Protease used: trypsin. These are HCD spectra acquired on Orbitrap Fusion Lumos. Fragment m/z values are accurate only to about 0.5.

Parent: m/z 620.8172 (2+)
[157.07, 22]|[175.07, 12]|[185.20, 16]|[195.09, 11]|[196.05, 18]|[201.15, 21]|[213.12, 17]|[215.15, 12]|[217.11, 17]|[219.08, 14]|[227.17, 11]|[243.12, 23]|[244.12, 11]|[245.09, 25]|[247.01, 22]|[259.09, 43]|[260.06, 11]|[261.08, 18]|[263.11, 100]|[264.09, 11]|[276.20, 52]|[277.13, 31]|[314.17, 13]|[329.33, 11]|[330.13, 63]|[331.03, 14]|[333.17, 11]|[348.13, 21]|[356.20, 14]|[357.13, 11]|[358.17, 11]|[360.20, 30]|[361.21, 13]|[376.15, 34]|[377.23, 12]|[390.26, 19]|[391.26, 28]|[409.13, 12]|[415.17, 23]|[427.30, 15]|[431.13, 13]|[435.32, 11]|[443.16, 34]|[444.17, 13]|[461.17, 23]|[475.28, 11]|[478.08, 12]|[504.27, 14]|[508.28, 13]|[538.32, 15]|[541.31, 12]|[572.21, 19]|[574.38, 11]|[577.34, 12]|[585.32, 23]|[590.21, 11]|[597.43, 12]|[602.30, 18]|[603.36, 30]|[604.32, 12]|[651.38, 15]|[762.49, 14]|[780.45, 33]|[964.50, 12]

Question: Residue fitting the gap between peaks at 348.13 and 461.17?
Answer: With a residue mass of 113.08, leucine or isoleucine (L/I) matches the gap of 113.04.

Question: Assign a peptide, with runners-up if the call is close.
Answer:
* EM[+15.9949]AIELFKPF: 0.99

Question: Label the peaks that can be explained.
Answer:
b2-H2O: 259.09
y2: 263.11
b3-H2O: 330.13
b3: 348.13
y3: 391.26
b4-H2O: 443.16
b4-H2O 13C: 444.17
b4: 461.17
y4: 538.32
b5-H2O: 572.21
b5: 590.21
y5: 651.38
y6: 780.45
y8: 964.50